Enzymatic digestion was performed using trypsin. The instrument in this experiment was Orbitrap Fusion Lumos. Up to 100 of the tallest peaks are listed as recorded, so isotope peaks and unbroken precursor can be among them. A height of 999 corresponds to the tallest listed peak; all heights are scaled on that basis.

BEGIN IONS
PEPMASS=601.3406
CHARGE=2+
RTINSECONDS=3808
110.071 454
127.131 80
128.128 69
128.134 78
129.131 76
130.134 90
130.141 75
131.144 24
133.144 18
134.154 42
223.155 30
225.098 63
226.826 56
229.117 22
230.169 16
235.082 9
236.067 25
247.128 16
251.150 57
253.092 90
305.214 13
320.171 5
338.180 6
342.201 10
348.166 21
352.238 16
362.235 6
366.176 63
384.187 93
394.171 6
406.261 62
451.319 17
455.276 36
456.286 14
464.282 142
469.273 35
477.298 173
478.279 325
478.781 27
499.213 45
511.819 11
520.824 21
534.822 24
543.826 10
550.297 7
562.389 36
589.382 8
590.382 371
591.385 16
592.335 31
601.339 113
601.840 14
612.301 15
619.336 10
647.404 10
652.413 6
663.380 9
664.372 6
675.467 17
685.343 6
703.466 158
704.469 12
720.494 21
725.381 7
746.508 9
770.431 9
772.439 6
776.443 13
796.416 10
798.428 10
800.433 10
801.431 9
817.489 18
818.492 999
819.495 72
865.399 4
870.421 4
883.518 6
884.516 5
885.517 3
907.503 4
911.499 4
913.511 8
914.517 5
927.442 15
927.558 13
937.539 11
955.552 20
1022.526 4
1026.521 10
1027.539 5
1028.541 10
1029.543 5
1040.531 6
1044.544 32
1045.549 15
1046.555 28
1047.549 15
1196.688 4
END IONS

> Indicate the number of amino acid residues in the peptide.
Length: 8 residues.

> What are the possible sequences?
(tmtpro)-TALIDHLD [high, 99%]

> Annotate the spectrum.
y2 247.128
y3 384.187
y4 499.213
y5 612.301
y6 725.381
y7 796.416
b1 406.261
b2 477.298
b3 590.382
b4 703.466
b5 818.492
b6 955.552
b6 2+ 478.279
b7 2+ 534.822
y2-H2O 229.117
y3-H2O 366.176
b6-H2O 937.539
b6-H2O 2+ 469.273
a3 562.389
a4 675.467
a6 927.558
p-H2O 2+ 592.335
p 2+ 601.339
internal-HL-CO 223.155
internal-DH-CO 225.098
internal-HL 251.150
internal-DH 253.092
internal-LID 342.201
Imm-H 110.071
cleaved tag 305.214
tag reporter 127.131
tag reporter 128.128
tag reporter 128.134
tag reporter 129.131
tag reporter 130.134
tag reporter 130.141
tag reporter 131.144
tag reporter 133.144
tag reporter 134.154
b6 2+ isotope 478.781
b3 isotope 591.385
p 2+ isotope 601.840
b4 isotope 704.469
b5 isotope 819.495

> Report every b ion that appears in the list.
b1, b2, b3, b4, b5, b6 and b7.